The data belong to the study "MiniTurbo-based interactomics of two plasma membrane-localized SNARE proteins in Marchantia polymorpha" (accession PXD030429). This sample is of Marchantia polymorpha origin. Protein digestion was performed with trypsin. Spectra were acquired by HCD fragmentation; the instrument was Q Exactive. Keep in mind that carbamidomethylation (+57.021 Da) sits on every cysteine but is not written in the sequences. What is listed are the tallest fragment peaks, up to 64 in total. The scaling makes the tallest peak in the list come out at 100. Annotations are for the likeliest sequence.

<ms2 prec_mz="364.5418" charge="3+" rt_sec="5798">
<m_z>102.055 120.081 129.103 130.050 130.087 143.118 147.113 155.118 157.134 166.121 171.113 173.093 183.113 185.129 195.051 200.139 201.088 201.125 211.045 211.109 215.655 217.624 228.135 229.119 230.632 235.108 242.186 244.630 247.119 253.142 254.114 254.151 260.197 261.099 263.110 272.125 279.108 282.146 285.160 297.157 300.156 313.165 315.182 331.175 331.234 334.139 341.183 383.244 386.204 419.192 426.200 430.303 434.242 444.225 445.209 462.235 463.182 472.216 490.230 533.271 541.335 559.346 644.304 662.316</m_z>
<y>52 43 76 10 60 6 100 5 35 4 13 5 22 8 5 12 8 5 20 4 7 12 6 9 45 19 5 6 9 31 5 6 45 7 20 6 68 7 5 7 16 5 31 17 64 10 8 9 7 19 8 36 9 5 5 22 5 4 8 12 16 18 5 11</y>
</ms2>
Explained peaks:
* 147.11 = y_1
* 129.10 = y_1-H2O
* 331.23 = y_3
* 130.09 = y_1-NH3
* 102.06 = immonium E
* 260.20 = y_2
* 120.08 = immonium F
* 430.30 = y_4
* 157.13 = int(AI-CO)
* 462.24 = b_4
* 183.11 = b_2-NH3
* 559.35 = y_5
* 541.34 = y_5-H2O
* 300.16 = int(AEV)
* 171.11 = int(VA)
* 200.14 = b_2
* 533.27 = b_5
* 662.32 = b_6
* 334.14 = int(DFA)
* 434.24 = a_4
* 229.12 = int(EV)
* 185.13 = int(AI)
* 201.09 = int(AE)
* 215.66 = y_4²⁺
* 282.15 = int(AEV-H2O)
* 297.16 = b_3-H2O
* 143.12 = int(VA-CO)
* 445.21 = b_4-NH3
* 242.19 = y_2-H2O
* 644.30 = b_6-H2O
* 463.18 = int(DFAE)
* 444.23 = b_4-H2O
* 201.13 = int(EV-CO)
* 173.09 = int(AE-CO)
* 166.12 = y_3²⁺
* 211.11 = int(EV-H2O)
Candidate: AKDFAEVAIK
Confidence: 0.99
Not ruled out: n/a
Mods: none; Precursor error: +1.2 ppm; Backbone bonds with an ion: 7 of 9; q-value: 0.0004; Stretches of unproven order: A1-K2, D3-F4